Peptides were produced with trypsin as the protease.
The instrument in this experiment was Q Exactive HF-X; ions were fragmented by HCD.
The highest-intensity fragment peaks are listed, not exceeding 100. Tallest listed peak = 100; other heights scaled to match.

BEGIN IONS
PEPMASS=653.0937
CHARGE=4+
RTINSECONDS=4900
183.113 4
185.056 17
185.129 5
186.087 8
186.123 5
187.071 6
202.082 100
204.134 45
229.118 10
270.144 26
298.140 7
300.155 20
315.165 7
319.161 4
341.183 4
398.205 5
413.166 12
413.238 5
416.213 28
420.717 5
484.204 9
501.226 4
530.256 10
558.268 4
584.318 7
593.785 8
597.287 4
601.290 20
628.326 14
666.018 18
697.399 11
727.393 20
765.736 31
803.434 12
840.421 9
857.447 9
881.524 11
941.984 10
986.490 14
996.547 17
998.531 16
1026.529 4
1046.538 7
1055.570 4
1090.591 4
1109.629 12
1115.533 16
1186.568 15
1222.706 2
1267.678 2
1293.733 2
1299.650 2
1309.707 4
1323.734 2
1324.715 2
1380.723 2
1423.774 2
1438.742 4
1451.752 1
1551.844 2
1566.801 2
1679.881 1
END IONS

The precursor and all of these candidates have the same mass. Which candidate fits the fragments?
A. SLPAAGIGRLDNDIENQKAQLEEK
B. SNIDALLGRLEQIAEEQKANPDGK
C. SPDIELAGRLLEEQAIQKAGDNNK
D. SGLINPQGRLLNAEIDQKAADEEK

B - SNIDALLGRLEQIAEEQKANPDGK.

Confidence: confident
Peak labels: 202.082 b2, 204.134 y2, 765.736 y21+++, 416.213 y4, 727.393 b7, 300.155 IDA internal, 601.290 y6, 666.018 y18+++, 185.056 b2-NH3, 1115.533 y10, 998.531 y18++, 1186.568 y11, 986.490 y9, 628.326 y17+++, 413.166 b4-NH3, 803.434 y22+++, 941.984 y17++, 530.256 y5, 229.118 ID internal, 840.421 y8-NH3, 857.447 y8, 484.204 b5-NH3, 186.087 AN internal, 593.785 y11++, 298.140 b3-NH3, 315.165 b3, 187.071 DA internal, 185.129 AL internal, 398.205 y4-H2O, 186.123 y2-H2O, 420.717 y8-NH3++, 413.238 IDAL internal, 1090.591 y20++, 501.226 b5, 558.268 y10++, 597.287 b6-NH3, 319.161 y3, 1299.650 y12, 1423.774 b13